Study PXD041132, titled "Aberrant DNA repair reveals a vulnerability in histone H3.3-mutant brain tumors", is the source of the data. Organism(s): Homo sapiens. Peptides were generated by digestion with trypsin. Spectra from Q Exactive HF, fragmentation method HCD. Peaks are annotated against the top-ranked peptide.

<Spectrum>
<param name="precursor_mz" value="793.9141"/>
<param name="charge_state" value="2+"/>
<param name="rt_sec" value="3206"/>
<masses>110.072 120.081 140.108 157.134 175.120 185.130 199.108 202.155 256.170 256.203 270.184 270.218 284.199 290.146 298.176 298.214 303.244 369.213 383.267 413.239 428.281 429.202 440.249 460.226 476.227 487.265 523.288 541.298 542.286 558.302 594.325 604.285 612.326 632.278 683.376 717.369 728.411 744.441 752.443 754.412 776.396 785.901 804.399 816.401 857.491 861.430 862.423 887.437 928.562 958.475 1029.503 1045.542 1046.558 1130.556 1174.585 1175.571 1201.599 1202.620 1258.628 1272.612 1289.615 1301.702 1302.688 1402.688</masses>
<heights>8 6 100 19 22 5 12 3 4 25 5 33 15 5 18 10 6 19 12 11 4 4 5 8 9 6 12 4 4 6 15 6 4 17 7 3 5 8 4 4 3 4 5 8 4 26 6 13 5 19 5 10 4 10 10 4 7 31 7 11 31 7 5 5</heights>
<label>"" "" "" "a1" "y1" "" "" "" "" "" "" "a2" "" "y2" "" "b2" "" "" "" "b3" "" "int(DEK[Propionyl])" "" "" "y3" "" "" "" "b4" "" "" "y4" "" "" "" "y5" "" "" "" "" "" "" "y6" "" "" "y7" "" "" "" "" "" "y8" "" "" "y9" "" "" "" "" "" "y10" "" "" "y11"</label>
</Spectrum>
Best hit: K[Propionyl]LDEK[Propionyl]GSLQWDR
Conf.: likely
Not ruled out: [Propionyl]-KLDEK[Propionyl]GSLQWDR (long shot)
Source protein: 5'-nucleotidase domain-containing protein 2 (NT5DC2, Q9H857); Organism: Homo sapiens; Measured neutral mass: 1585.814 Da